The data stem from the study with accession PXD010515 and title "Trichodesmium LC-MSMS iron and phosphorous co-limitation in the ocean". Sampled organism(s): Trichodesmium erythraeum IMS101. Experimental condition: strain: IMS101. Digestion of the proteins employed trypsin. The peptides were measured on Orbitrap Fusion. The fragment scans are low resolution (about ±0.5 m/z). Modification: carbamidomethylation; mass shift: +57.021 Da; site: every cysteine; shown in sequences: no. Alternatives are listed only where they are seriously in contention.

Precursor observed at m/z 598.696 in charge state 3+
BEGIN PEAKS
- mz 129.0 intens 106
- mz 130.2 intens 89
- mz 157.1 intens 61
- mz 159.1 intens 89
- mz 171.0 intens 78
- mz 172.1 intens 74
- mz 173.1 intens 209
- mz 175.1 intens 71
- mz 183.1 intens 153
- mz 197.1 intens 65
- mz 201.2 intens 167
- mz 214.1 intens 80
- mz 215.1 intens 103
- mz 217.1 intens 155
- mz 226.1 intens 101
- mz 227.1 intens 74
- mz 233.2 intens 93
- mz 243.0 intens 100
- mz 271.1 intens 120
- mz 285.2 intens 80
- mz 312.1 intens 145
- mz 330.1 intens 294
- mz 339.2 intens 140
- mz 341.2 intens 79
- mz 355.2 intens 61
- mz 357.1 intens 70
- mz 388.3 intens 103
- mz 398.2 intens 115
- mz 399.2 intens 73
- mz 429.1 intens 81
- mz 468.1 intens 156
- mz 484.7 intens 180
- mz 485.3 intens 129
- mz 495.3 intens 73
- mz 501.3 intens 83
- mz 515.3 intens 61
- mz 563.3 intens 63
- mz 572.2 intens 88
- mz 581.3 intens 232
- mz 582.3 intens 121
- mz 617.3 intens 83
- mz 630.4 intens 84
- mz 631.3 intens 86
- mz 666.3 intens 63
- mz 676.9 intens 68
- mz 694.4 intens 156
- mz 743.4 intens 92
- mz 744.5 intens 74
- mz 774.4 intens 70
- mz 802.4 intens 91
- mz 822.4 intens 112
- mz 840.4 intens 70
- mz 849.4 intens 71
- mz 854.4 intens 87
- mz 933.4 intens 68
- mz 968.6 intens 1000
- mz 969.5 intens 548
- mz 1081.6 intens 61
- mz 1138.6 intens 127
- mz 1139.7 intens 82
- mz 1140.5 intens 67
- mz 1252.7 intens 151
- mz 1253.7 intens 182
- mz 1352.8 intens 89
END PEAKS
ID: ISEIVNGLPQLELLKK
Confidence in the match: 99%
Could also be: none
Mods: none
Elemental formula: C82H144N20O24
Explained intensity: 48%
Cleavages seen: 11 of 15
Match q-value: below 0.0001
Protein's organism: Trichodesmium erythraeum
Order not fixed by the main ion series: I1-S2, P9-Q10, L14-K16
Explained peaks:
BEGIN PEAKS
- mz 129.0 intens 106 = y1-H2O
- mz 130.2 intens 89 = n/a
- mz 157.1 intens 61 = n/a
- mz 159.1 intens 89 = n/a
- mz 171.0 intens 78 = n/a
- mz 172.1 intens 74 = n/a
- mz 173.1 intens 209 = a2
- mz 175.1 intens 71 = n/a
- mz 183.1 intens 153 = b2-H2O
- mz 197.1 intens 65 = n/a
- mz 201.2 intens 167 = b2
- mz 214.1 intens 80 = n/a
- mz 215.1 intens 103 = n/a
- mz 217.1 intens 155 = n/a
- mz 226.1 intens 101 = n/a
- mz 227.1 intens 74 = n/a
- mz 233.2 intens 93 = n/a
- mz 243.0 intens 100 = n/a
- mz 271.1 intens 120 = n/a
- mz 285.2 intens 80 = n/a
- mz 312.1 intens 145 = b3-H2O
- mz 330.1 intens 294 = b3
- mz 339.2 intens 140 = n/a
- mz 341.2 intens 79 = n/a
- mz 355.2 intens 61 = n/a
- mz 357.1 intens 70 = b7++
- mz 388.3 intens 103 = y3
- mz 398.2 intens 115 = n/a
- mz 399.2 intens 73 = n/a
- mz 429.1 intens 81 = n/a
- mz 468.1 intens 156 = n/a
- mz 484.7 intens 180 = y8++
- mz 485.3 intens 129 = n/a
- mz 495.3 intens 73 = n/a
- mz 501.3 intens 83 = y4
- mz 515.3 intens 61 = n/a
- mz 563.3 intens 63 = n/a
- mz 572.2 intens 88 = n/a
- mz 581.3 intens 232 = n/a
- mz 582.3 intens 121 = n/a
- mz 617.3 intens 83 = n/a
- mz 630.4 intens 84 = y5
- mz 631.3 intens 86 = n/a
- mz 666.3 intens 63 = n/a
- mz 676.9 intens 68 = y12++
- mz 694.4 intens 156 = n/a
- mz 743.4 intens 92 = y6
- mz 744.5 intens 74 = n/a
- mz 774.4 intens 70 = n/a
- mz 802.4 intens 91 = n/a
- mz 822.4 intens 112 = n/a
- mz 840.4 intens 70 = n/a
- mz 849.4 intens 71 = n/a
- mz 854.4 intens 87 = y7-NH3
- mz 933.4 intens 68 = n/a
- mz 968.6 intens 1000 = y8
- mz 969.5 intens 548 = y8 M+1
- mz 1081.6 intens 61 = y9
- mz 1138.6 intens 127 = y10
- mz 1139.7 intens 82 = y10 M+1
- mz 1140.5 intens 67 = n/a
- mz 1252.7 intens 151 = y11
- mz 1253.7 intens 182 = n/a
- mz 1352.8 intens 89 = n/a
END PEAKS